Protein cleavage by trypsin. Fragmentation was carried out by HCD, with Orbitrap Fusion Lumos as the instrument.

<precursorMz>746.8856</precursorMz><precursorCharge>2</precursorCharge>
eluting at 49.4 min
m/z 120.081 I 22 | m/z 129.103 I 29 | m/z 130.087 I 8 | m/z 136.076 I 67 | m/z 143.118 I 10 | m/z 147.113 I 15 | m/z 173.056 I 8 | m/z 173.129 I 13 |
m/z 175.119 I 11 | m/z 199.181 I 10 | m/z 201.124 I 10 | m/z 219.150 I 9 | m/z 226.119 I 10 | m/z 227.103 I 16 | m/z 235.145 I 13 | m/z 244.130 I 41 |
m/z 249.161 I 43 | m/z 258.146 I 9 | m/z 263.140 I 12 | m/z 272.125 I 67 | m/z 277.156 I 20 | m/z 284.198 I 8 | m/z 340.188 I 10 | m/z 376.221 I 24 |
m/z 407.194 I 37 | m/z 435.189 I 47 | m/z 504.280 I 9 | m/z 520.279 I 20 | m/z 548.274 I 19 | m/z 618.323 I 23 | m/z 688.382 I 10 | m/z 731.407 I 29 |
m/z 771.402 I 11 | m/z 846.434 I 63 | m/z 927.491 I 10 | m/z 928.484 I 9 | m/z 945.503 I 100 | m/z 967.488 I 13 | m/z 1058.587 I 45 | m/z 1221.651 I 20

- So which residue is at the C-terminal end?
  Lysine (K)

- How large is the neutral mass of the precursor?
  Taking the proton mass 1.00728 off the m/z and then multiplying by 2 gives 1491.757 Da.

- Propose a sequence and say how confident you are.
  N[+0.9840]GVYIVDLNQTQK [0.98]

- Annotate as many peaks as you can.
  y1 147.113
y3 376.221
y4 504.280
y5 618.323
y6 731.407
y7 846.434
y8 945.503
y9 1058.587
y10 1221.651
b2 173.056
b3 272.125
b4 435.189
b5 548.274
y1-H2O 129.103
y1-NH3 130.087
y2-NH3 258.146
y8-H2O 927.491
y8-NH3 928.484
a3 244.130
a4 407.194
a5 520.279
int VY-CO 235.145
int YI-CO 249.161
int VY 263.140
int YI 277.156
imm(Y) 136.076

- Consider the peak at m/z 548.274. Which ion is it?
  m/z: 548.274 | Ion: b5 | Description: the first 5 residues (NGVYI), charge 1+